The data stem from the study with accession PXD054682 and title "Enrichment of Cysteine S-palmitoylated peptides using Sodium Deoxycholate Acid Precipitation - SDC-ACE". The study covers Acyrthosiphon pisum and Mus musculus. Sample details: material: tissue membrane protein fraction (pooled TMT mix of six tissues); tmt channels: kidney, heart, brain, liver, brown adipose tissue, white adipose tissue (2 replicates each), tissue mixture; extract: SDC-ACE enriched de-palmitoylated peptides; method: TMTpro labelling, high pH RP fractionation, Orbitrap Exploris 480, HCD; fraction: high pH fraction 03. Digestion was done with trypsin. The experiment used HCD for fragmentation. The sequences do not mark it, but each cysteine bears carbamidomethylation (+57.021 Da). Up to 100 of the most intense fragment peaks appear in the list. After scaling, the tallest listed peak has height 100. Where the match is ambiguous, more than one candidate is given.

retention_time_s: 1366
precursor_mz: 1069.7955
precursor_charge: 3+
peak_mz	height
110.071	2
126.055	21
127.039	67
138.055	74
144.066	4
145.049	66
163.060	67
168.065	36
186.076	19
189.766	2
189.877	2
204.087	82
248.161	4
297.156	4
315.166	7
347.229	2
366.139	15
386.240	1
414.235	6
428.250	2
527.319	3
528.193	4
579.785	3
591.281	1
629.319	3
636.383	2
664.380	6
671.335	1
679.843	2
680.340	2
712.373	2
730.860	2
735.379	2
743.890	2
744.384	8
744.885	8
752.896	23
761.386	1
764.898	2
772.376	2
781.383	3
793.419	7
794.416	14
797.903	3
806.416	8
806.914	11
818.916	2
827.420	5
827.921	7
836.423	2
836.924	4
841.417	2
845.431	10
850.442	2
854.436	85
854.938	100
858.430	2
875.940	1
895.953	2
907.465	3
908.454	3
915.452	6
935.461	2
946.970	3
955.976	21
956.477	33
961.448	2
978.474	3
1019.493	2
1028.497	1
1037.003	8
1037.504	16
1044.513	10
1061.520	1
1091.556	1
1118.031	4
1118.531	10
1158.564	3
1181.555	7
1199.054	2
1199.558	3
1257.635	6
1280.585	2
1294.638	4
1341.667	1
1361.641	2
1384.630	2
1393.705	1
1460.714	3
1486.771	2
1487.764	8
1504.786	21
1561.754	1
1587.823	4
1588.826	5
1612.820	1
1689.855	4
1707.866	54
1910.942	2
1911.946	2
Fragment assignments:
mz,ion
248.16,y2
347.23,y3
712.37,y7
841.42,y8
978.47,y9
1091.56,y10
315.17,b3
414.24,b4
527.32,b5
664.38,b6
793.42,b7
850.44,b8
907.47,b9
1044.51,b10
1158.56,b11
579.79,b11++
1257.64,b12
629.32,b12++
679.84,b13++
961.45,y9-NH3
297.16,b3-H2O
671.34,b13-NH3++
386.24,a4
636.38,a6
138.06,oxonium HexNAc fragment
144.07,oxonium HexNAc fragment
168.07,oxonium HexNAc-2H2O
186.08,oxonium HexNAc-H2O
204.09,oxonium HexNAc
366.14,oxonium HexHexNAc
528.19,oxonium Hex2HexNAc
752.90,Y0++
854.44,Y1++
955.98,Y2++
1037.00,Y3++
1118.03,Y4++
1199.05,Y5++
1504.79,Y0
1707.87,Y1
1910.94,Y2
428.25,internal-SQVL
110.07,H immonium
680.34,b13++ iso1
854.94,Y1++ iso1
956.48,Y2++ iso1
1037.50,Y3++ iso1
1199.56,Y5++ iso1
1911.95,Y2 iso1
Top candidate: VSQVLHEGGHN[+1702.5813]VTK 0.90
Modifications: an N-glycan of composition HexNAc2Hex8 on N11
Formula: C128H211N23O71
Calculated monoisotopic mass: 3206.3607 Da
Mass error: +1.2 ppm
Bond coverage: 11 of 13
Observed mass: 3206.365 Da
Stretches of unproven order: V1-Q3